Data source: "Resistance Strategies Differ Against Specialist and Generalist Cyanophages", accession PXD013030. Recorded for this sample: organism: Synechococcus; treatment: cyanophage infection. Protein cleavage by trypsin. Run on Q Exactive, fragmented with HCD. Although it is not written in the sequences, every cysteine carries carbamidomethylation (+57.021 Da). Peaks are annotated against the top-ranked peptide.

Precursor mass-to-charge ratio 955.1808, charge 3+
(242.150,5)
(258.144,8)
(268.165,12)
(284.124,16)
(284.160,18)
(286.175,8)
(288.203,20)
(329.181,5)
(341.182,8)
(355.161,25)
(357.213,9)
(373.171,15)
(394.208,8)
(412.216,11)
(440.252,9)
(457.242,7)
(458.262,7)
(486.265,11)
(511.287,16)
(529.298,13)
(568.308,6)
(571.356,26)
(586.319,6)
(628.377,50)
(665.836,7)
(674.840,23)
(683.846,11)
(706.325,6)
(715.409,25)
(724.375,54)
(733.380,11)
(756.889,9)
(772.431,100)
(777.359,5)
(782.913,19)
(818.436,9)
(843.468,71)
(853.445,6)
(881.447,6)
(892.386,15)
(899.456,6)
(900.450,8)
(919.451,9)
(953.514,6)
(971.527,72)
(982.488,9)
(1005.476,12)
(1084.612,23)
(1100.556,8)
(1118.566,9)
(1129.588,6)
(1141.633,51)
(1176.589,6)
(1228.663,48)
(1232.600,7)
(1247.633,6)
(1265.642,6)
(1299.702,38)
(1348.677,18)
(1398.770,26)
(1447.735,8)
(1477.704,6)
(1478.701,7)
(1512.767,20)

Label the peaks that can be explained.
288.203  y2 +IR
571.356  y5 +PSV
628.377  y6 +G
715.409  y7 +S
772.431  y8 +G
843.468  y9 +A
971.527  y10 +Q
486.265  y10^2
1084.612  y11 +I
1141.633  y12 +G
1228.663  y13 +S
1299.702  y14 +A
1398.770  y15 +V
286.175  b3 +VSV
357.213  b4 +A
458.262  b5 +T
529.298  b6 +A
586.319  b7 +G
1005.476  b12
1118.566  b13 +L
1265.642  b14 +F
953.514  y10-H2O
268.165  b3-H2O
440.252  b5-H2O
511.287  b6-H2O
568.308  b7-H2O
900.450  b11-H2O
1100.556  b13-H2O
1247.633  b14-H2O
1348.677  b15-H2O
1447.735  b16-H2O
242.150  internal IQ
258.144  internal SVA
284.160  internal PSV
329.181  internal ASGI
341.182  internal GPSV

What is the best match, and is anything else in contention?
VSVATAGGTSSSLFTVVASGIQAGSGPSVIR
P(correct): 99%

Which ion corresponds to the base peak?
The annotation at m/z 772.431 is y8, which stands for the last 8 residues (GSGPSVIR), charge 1+.

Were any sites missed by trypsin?
Zero missed sites.

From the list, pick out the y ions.
y2, y5, y6, y7, y8, y9, y10, y11, y12, y13, y14 and y15.